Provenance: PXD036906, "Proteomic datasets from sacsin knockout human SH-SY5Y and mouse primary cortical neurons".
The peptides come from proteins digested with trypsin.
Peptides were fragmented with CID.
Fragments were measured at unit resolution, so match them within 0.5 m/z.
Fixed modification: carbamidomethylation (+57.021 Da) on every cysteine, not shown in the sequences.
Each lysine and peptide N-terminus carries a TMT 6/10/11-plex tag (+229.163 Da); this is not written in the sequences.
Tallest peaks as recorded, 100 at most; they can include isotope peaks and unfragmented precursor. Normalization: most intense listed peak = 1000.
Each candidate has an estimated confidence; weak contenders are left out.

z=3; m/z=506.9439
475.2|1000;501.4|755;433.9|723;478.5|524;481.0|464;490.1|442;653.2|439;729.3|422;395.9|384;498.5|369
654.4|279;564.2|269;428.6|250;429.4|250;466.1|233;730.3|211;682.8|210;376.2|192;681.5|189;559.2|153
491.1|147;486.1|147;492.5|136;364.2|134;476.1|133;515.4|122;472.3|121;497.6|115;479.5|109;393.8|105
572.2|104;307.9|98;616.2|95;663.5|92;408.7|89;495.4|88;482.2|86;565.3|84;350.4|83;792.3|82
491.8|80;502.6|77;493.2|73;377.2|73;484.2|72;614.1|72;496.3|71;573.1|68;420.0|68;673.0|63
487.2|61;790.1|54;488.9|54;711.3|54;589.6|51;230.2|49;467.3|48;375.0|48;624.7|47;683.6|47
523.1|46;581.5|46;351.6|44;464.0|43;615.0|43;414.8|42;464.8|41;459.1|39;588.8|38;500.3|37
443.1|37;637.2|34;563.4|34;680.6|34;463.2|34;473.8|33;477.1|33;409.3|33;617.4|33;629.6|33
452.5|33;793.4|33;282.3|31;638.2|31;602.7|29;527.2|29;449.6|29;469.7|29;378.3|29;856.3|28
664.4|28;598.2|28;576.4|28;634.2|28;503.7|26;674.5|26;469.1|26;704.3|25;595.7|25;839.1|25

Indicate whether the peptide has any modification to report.
No, there is none to report.

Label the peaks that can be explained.
376.2 is y1 +K, 564.2 is y3 +GM, 663.5 is y4 +V, 792.3 is y5 +E, 307.9 is b3^2 +SCH, 364.2 is b4^2 +L, 856.3 is b5 +E, 478.5 is b6^2 +V, 572.2 is b8^2 +GM, 501.4 is precursor-18^3, 565.3 is y3 isotope, 664.4 is y4 isotope, 793.4 is y5 isotope

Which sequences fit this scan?
  SCHLEVGMK (0.85)

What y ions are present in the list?
y1, y3, y4 and y5.